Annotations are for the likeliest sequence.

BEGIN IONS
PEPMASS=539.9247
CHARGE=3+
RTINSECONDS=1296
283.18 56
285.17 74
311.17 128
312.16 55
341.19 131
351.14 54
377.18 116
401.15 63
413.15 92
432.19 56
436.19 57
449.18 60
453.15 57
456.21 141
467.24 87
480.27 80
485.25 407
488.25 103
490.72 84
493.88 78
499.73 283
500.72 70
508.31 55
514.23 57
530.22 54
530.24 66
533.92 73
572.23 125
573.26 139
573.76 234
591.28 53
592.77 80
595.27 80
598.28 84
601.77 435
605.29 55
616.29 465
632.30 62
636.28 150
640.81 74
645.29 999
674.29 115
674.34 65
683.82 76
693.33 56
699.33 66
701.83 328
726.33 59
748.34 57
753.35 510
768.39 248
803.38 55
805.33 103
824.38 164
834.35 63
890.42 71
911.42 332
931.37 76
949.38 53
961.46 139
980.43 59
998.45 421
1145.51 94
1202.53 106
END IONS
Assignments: 341.19: y3 +HGK; 485.25: y5 +GS; 616.29: y6 +M; 753.35: y7 +H; 824.38: y8 +A; 911.42: y9 +S; 456.21: y9^2; 998.45: y10 +S; 499.73: y10^2; 1145.51: y11 +F; 573.26: y11^2; 1202.53: y12 +G; 601.77: y12^2; 645.29: y13^2 +S; 701.83: y14^2 +L; 467.24: y5-18; 598.28: y6-18; 490.72: y10-18^2; 592.77: y12-18^2; 636.28: y13-18^2; 311.17: b3-18; 312.16: b3-17; 533.92: precursor-18^3
Interpretation: NTLSGFSSAHMGSHGK
Match confidence: 0.99
Could also be: n/a
Chemical formula: C67H104N22O23S
Monoisotopic mass: 1616.7365 Da
Error: +9.7 ppm
Backbone bonds with an ion: 11 of 15
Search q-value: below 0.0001
Neutral mass: 1616.752 Da

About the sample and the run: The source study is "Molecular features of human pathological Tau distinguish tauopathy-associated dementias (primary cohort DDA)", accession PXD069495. Material from Homo sapiens was analysed. The sample was digested using trypsin. Mass spectrometer: timsTOF Pro.